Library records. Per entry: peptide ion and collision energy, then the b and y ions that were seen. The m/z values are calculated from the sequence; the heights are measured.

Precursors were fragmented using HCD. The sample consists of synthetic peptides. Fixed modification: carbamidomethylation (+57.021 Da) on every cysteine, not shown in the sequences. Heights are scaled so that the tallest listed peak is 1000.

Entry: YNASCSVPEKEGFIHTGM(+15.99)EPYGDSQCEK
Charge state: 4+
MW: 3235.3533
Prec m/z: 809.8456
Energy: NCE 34
147.1128 / 179 (y1+)
276.1554 / 55 (y2+)
278.1135 / 1000 (b2+)
349.1506 / 156 (b3+)
436.1827 / 412 (b4+)
436.1860 / 412 (y3+)
542.2242 / 97 (y9++)
564.2446 / 106 (y4+)
651.2767 / 540 (y5+)
766.3036 / 133 (y6+)
823.3251 / 479 (y7+)
827.8272 / 96 (y14++)
986.3884 / 241 (y8+)
1050.9355 / 65 (y18++)
1083.4412 / 561 (y9+)
1114.9830 / 87 (y19++)
1212.4838 / 111 (y10+)
1228.0306 / 210 (y21++)
1517.5883 / 54 (y13+)

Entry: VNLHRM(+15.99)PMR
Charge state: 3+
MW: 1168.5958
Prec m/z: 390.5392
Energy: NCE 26
175.1190 / 121 (y1+)
214.1186 / 174 (b2+)
310.6850 / 17 (b5++)
353.6780 / 87 (y5++)
422.2075 / 277 (y6++)
478.7495 / 555 (y7++)
535.7709 / 1000 (y8++)
550.2476 / 40 (y4+)

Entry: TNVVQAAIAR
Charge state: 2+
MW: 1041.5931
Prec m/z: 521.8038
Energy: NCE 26
175.1190 / 68 (y1+)
216.0979 / 820 (b2+)
246.1561 / 47 (y2+)
315.1663 / 745 (b3+)
359.2401 / 47 (y3+)
414.2347 / 125 (b4+)
430.2773 / 129 (y4+)
471.2800 / 31 (y9++)
501.3144 / 335 (y5+)
542.2933 / 22 (b5+)
613.3304 / 36 (b6+)
728.4413 / 1000 (y7+)
827.5098 / 458 (y8+)

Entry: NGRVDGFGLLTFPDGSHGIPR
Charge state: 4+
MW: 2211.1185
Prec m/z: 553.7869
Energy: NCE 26
175.1190 / 12 (y1+)
272.1717 / 65 (y2+)
290.1717 / 7 (y5++)
312.4946 / 15 (y9+++)
361.5174 / 33 (y10+++)
362.1985 / 49 (y7++)
373.6826 / 8 (b7++)
402.1934 / 50 (b8++)
419.7119 / 24 (y8++)
432.8947 / 28 (y12+++)
442.2773 / 40 (y4+)
458.7354 / 103 (b9++)
468.2383 / 1000 (y9++)
515.2775 / 29 (b10++)
541.7725 / 453 (y10++)
542.2681 / 283 (b5+)
565.8013 / 46 (b11++)
579.3362 / 26 (y5+)
592.2964 / 475 (y11++)
599.2896 / 33 (b6+)
639.3355 / 6 (b12++)
648.8384 / 298 (y12++)
666.3682 / 8 (y6+)
700.0325 / 6 (y20+++)
705.3804 / 18 (y13++)
723.3896 / 54 (y7+)
733.8912 / 27 (y14++)
746.3580 / 73 (b7+)
803.3795 / 406 (b8+)
838.4166 / 32 (y8+)
916.4636 / 398 (b9+)
935.4694 / 211 (y9+)
1029.5476 / 38 (b10+)
1082.5377 / 15 (y10+)
1130.5953 / 10 (b11+)

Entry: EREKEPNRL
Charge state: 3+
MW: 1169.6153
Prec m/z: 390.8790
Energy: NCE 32
132.1019 / 13 (y1+)
250.1530 / 184 (y4++)
286.1510 / 107 (b2+)
288.2030 / 54 (y2+)
336.6692 / 168 (b5++)
402.2459 / 228 (y3+)
415.1936 / 89 (b3+)
499.2987 / 1000 (y4+)
520.2676 / 20 (b8++)
543.2885 / 280 (b4+)
628.3413 / 66 (y5+)
672.3311 / 56 (b5+)

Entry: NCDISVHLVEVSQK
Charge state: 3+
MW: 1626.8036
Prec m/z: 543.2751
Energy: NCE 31
147.1128 / 424 (y1+)
275.0808 / 315 (b2+)
275.1714 / 66 (y2+)
362.2034 / 260 (y3+)
390.1078 / 69 (b3+)
461.2718 / 241 (y4+)
470.2665 / 646 (y8++)
519.8007 / 174 (y9++)
563.3168 / 759 (y10++)
590.3144 / 289 (y5+)
619.8588 / 1000 (y11++)
677.3723 / 805 (y12++)
689.3828 / 457 (y6+)
757.3876 / 278 (y13++)
802.4669 / 408 (y7+)
939.5258 / 282 (y8+)

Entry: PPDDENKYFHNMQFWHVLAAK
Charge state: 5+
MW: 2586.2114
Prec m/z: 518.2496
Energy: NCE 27
104.0514 / 58 (imm(M))
147.1128 / 423 (y1+)
218.1499 / 250 (y2+)
251.1734 / 88 (y5++)
289.1870 / 366 (y3+)
310.1397 / 113 (b3+)
319.7029 / 325 (y6++)
402.2711 / 1000 (y4+)
410.8866 / 46 (y10+++)
412.7425 / 124 (y7++)
415.1841 / 396 (b10+++)
425.1667 / 849 (b4+)
448.9009 / 40 (y11+++)
453.1984 / 774 (b11+++)
480.2089 / 51 (b8++)
486.2767 / 226 (y8++)
494.5872 / 179 (y12+++)
496.8786 / 144 (b12+++)
501.3395 / 720 (y5+)
539.5648 / 181 (b13+++)
543.6100 / 280 (y13+++)
550.3060 / 308 (y9++)
553.7431 / 209 (b9++)
554.2093 / 621 (b5+)
597.9645 / 666 (y14+++)
615.8262 / 377 (y10++)
622.2725 / 623 (b10++)
638.3984 / 430 (y6+)
640.6628 / 194 (y15+++)
668.2522 / 147 (b6+)
672.8477 / 453 (y11++)
678.6771 / 54 (y16+++)
679.2940 / 148 (b11++)
696.3004 / 517 (b16+++)
729.3231 / 145 (b17+++)
741.3771 / 174 (y12++)
744.8143 / 73 (b12++)
760.0336 / 120 (y18+++)
767.0178 / 145 (b18+++)
790.6968 / 201 (b19+++)
796.3472 / 88 (b7+)
798.3759 / 173 (y19+++)
808.8436 / 112 (b13++)
814.9114 / 52 (y13++)
824.4777 / 135 (y7+)
882.3777 / 72 (b14++)
971.5461 / 134 (y8+)
975.4174 / 132 (b15++)